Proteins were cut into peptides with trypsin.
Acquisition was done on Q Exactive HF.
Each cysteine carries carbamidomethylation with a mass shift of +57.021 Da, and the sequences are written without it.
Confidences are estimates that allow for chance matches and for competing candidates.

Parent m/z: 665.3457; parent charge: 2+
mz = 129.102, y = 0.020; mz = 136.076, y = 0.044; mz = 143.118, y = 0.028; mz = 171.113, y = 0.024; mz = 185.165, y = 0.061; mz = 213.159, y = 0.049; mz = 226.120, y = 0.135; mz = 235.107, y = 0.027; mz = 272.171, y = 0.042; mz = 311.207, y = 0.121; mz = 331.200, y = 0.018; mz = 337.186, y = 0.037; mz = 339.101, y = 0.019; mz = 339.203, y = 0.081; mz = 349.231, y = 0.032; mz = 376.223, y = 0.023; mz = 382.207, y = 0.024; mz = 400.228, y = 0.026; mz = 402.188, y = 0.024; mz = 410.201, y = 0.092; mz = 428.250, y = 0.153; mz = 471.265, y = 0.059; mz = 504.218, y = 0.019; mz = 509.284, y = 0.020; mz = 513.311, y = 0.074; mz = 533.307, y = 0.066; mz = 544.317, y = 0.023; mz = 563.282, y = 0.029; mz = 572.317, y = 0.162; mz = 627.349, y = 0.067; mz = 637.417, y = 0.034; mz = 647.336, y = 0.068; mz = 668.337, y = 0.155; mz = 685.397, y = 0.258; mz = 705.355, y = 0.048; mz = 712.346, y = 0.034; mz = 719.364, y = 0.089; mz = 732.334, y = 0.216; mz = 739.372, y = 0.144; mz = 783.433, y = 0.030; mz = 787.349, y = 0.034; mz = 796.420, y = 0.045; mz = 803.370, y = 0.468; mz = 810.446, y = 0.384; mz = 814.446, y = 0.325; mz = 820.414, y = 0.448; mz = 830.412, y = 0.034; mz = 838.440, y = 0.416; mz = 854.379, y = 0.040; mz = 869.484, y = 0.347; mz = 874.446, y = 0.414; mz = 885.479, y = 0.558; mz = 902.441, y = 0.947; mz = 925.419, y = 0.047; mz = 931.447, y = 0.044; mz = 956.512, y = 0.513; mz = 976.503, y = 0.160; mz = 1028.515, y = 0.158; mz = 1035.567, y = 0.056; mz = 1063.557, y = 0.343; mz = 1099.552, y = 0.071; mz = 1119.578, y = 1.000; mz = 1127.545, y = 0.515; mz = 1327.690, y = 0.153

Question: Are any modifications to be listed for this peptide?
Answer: Yes. To be listed: oxidation on M1.

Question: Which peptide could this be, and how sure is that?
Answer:
#1 M[Oxidation]RAEIDAVPAGIA (confidence 99%)

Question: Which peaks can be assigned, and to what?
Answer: int. PAG at 226.120 | y4 at 331.200 | int. AVPA at 339.203 | b7²⁺ at 402.188 | y5 at 428.250 | b4 at 504.218 | b6-CH4SO at 668.337 | b6 at 732.334 | b7-CH4SO at 739.372 | b7 at 803.370 | b8-CH4SO at 838.440 | a8 at 874.446 | b8 at 902.441 | b11-CH4SO at 1063.557 | a11 at 1099.552 | b11 at 1127.545

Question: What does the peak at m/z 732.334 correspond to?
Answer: The ion observed at m/z 732.334 is b6. It represents the first 6 residues (MRAEID), charge 1+.

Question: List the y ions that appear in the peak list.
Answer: y4 and y5.

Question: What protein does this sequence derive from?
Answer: Clp ATPase C-terminal domain-containing protein (CHLRE_02g143307v5, A0A2K3E4J3), residues 42 to 54.

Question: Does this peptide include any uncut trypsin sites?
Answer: Missed cleavages: 1; C-terminal to R2.